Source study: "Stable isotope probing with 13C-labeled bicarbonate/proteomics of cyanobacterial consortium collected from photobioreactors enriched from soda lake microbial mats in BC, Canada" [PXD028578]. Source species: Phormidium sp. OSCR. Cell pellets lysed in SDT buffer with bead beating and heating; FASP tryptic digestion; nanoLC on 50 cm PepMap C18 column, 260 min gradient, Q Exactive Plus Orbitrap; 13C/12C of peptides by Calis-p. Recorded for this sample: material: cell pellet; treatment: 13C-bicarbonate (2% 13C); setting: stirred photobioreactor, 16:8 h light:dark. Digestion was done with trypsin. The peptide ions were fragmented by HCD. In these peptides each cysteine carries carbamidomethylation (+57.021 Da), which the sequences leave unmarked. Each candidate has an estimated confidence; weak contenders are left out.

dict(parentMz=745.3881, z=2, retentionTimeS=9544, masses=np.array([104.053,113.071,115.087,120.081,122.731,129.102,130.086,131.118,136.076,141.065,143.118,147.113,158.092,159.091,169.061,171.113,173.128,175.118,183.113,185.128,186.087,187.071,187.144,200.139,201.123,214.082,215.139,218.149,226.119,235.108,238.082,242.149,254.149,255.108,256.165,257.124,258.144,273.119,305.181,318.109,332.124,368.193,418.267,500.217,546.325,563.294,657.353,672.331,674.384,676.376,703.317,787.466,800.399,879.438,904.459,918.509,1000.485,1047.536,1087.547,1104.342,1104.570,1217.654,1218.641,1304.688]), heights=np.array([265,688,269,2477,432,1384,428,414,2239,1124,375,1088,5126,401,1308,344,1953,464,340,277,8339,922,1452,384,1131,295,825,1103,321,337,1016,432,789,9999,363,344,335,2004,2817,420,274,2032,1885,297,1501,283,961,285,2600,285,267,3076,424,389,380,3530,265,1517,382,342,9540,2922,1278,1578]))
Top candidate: NASLGEMIQQLSAK (0.99)
PTMs: none
Chemical formula: C62H108N18O22S
Precursor mass error: +0.7 ppm
Explained intensity: 75%
Bond coverage: 11 of 13
Stretches of unproven order: N1-A2, G5-E6
Ion assignments: 255.108 -> b3-H2O, 1104.570 -> y10, 186.087 -> b2, 158.092 -> a2, 918.509 -> y8, 787.466 -> y7, 1217.654 -> y11, 305.181 -> y3, 674.384 -> y6, 368.193 -> b4-H2O, 273.119 -> b3, 418.267 -> y4, 1304.688 -> y12, 546.325 -> y5, 129.102 -> y1-H2O, 169.061 -> b2-NH3, 201.123 -> y2-NH3, 218.149 -> y2, 147.113 -> y1, 657.353 -> y6-NH3, 187.071 -> GE internal, 242.149 -> IQ internal, 130.086 -> y1-NH3, 318.109 -> GEM internal, 200.139 -> y2-H2O, 1087.547 -> y10-NH3, 143.118 -> LG-CO internal, 257.124 -> QQ internal, 171.113 -> LG internal, 258.144 -> SLG internal, 104.053 -> imm(M)